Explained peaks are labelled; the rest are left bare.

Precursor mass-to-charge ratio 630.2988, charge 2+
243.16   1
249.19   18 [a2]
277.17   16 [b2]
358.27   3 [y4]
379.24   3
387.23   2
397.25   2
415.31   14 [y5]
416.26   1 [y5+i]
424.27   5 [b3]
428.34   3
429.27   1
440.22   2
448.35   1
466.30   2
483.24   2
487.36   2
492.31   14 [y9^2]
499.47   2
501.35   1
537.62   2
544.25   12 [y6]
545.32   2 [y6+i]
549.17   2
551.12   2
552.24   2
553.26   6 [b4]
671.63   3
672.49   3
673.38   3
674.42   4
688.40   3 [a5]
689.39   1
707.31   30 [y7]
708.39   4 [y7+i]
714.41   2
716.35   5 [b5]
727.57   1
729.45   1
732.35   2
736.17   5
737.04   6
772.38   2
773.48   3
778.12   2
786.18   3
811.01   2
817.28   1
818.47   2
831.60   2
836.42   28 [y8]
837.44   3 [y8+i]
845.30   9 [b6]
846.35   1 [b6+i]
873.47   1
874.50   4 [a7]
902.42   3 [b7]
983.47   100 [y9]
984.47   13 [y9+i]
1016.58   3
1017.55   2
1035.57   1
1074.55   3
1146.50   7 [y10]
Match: IYFEYEGPGGK 0.99
Error: -3.1 ppm; Matched intensity: 76%; Bonds covered: 7 of 10; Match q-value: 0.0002; Protein match: Uncharacterized protein (B9G79_08630, A0A1Z3N860); Protein positions: 97-107

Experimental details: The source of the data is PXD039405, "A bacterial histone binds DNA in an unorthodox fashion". Sample details: organism: Bdellovibrio bacteriovorus; material: cells; extract: sucrose gradient top fraction (soluble cytosolic proteins); method: LTQ Orbitrap Velos, CID, 120 min stepped gradient. Protease for the digest: trypsin. Dissociation method: CID. MS2 resolution: low (0.5 m/z tolerance).